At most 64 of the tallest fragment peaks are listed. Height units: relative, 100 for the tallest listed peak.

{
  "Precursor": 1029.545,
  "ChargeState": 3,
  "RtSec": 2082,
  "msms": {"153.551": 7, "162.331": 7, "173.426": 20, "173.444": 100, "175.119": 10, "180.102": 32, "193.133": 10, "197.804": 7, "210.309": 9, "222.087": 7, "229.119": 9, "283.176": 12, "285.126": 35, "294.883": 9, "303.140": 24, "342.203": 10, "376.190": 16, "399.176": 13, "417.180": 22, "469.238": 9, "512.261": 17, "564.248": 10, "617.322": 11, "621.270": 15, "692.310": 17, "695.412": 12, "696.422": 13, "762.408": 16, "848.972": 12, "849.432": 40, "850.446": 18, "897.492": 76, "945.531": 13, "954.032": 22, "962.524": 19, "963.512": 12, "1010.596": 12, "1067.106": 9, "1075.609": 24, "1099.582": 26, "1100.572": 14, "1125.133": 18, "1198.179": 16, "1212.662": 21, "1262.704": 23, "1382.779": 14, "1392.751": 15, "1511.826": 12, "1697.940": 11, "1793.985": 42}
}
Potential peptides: {"(ac)-IM(ox)NFGAFVEILPGKEGLLHISHIAHER": "fairly high"}
Intensity explained: 60%; Bond coverage: 18 of 26; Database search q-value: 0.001; Taxon: Clostridioides difficile; Precursor neutral mass: 3085.613 Da
Ion assignments:
175.12: y1
512.26: y4
762.41: y6
849.43: y7
962.52: y8
1099.58: y9
1212.66: y10
1382.78: y12
1511.83: y13
848.97: y15++
1793.99: y16
897.49: y16++
954.03: y17++
1010.60: y18++
1198.18: y21++
1392.75: y25++
303.14: b2
417.18: b3
564.25: b4
621.27: b5
692.31: b6
945.53: y17-NH3++
285.13: b2-H2O
399.18: b3-H2O
229.12: int(VE)
283.18: int(PGK)
342.20: int(VEI)
376.19: int(FVE)

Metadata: Sample origin: Clostridioides difficile 630. Bait RNAs coupled to adaptor-biotin streptavidin Dynabeads M-270; lysate applied, washed, eluted with LDS sample buffer; LC-MS/MS on Orbitrap Fusion. Conditions of this sample: strain: 630; material: cell lysate; extract: RNA-bait pull-down eluate (streptavidin beads). Enzyme: trypsin. Acquisition: HCD on Orbitrap Fusion.